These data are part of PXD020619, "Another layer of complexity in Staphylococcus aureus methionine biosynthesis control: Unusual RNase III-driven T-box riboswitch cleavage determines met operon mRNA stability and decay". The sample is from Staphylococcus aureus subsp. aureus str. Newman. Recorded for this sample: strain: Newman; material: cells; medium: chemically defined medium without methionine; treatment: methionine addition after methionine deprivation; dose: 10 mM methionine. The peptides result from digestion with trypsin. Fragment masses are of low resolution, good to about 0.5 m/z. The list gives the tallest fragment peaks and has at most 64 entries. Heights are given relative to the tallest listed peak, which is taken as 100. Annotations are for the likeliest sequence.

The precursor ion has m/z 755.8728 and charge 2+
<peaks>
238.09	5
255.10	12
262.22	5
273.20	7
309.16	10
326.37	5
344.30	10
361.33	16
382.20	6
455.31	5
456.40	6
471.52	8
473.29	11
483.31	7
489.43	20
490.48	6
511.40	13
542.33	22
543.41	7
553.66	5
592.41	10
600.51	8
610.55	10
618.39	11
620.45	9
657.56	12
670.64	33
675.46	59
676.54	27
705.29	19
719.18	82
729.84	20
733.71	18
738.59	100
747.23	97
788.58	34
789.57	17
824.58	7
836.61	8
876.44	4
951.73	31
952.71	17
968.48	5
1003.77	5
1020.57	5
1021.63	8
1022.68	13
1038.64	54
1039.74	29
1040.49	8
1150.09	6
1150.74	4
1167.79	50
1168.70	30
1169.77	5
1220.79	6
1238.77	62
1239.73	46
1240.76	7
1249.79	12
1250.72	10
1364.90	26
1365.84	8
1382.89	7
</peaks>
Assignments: y2 = 262.22, y3 = 361.33, y4 = 489.43, y5 = 618.39, y6 = 675.46, y7 = 788.58, y8 = 951.73, y9 = 1038.64, y10 = 1167.79, y11 = 1238.77, y12^2+ = 670.64, b2 = 273.20, b3 = 344.30, b4 = 473.29, b7 = 836.61, b9 = 1022.68, b11 = 1249.79, b12 = 1364.90, y4-18 = 471.52, y5-18 = 600.51, y6-18 = 657.56, y9-18 = 1020.57, y9-17 = 1021.63, y11-18 = 1220.79, b2-18 = 255.10, b3-18 = 326.37, b4-18 = 455.31, b4-17 = 456.40, b5-18 = 542.33, b8-17 = 876.44, p-18^2+ = 747.23, y4 M+1 = 490.48, y6 M+1 = 676.54, y7 M+1 = 789.57, y8 M+1 = 952.71, y9 M+1 = 1039.74, y10 M+1 = 1168.70, y11 M+1 = 1239.73, b11 M+1 = 1250.72, b12 M+1 = 1365.84
Possible identities:
#1 (cam)-NTAESYLGEKVDK (0.80)
Measured neutral mass: 1509.731 Da